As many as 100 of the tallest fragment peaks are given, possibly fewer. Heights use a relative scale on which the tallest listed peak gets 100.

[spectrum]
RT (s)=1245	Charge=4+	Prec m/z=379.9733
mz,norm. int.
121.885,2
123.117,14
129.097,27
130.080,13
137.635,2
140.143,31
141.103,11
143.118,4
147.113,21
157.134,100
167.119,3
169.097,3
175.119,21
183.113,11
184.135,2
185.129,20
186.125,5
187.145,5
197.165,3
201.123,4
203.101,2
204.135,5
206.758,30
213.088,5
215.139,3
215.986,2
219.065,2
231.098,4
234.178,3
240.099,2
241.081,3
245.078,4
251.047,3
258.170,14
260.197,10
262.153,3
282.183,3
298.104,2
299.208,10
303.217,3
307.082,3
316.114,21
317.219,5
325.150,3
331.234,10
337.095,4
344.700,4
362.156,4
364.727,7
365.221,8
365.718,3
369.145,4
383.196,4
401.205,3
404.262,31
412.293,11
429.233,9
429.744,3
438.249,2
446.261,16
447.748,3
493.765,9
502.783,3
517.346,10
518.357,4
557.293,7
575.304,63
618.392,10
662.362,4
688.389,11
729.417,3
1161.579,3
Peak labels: y1 +R (175.119), y2 +K (303.217), y3 +T (404.262), y4 +I (517.346), y5 +T (618.392), y7^2 +EQ (438.249), b3 +KLG (299.208), b4 +L (412.293), y6-H2O^2 (364.727), y8-H2O^2 (493.765), b3-NH3 (282.183), b3-H2O^2 (141.103), int. GLTE (401.205)
Candidate: KLGLTEEQTITKR - high, 98%
PTMs: none
Chemical formula: C65H117N19O22
Precursor error: +1.3 ppm
Bonds covered: 8 of 12
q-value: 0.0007
Protein: ASCH domain-containing protein (PF1155, Q8U1Q0)
Measured neutral mass: 1515.864 Da

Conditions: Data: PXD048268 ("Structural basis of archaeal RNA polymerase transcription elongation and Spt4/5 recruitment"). The sample originates from Pyrococcus furiosus. Recorded for this sample: strain: HisOnly; material: His-tag affinity eluate from cell lysate; genotype: plasmid expressing 6xHis-tag only; treatment: pulldown bait: His-tag only (control); time: 12 hours growth; medium: half-strength SME with yeast extract, peptone, pyruvate; setting: 95 °C, anaerobic. Protein digestion was performed with trypsin. Data acquired on Q Exactive HF.